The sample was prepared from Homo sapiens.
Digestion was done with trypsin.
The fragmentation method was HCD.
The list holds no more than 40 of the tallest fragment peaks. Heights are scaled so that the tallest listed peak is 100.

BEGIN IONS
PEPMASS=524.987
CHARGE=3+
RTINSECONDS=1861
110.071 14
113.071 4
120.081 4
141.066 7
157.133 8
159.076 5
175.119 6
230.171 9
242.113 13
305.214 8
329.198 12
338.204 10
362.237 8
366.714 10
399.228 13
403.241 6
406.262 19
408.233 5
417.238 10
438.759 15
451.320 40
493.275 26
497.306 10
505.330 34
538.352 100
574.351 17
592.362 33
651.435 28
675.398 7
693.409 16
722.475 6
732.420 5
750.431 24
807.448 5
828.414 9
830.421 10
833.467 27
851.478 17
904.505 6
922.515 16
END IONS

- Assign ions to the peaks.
  - y1 +K(+304.21), 451.320
- y2 +S, 538.352
- y3 +L, 651.435
- y4 +A, 722.475
- b1 +(+304.21)-T, 406.262
- b2 +V, 505.330
- b3 +S, 592.362
- b4 +T, 693.409
- b5 +G, 750.431
- b6 +T, 851.478
- b7 +A, 922.515
- b3-18, 574.351
- b4-18, 675.398
- b5-18, 732.420
- b6-18, 833.467
- b7-18, 904.505
- int. TG-18, 141.066
- int. TG, 159.076
- tag ion, 305.214

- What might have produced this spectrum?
  1. (+304.21)-TVSTGTALSK(+304.21)	99%

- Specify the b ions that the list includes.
  b1, b2, b3, b4, b5, b6 and b7.

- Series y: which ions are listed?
  y1, y2, y3 and y4.

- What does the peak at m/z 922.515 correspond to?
  Peak m/z 922.515 -> b7: the first 7 residues (TVSTGTA), charge 1+.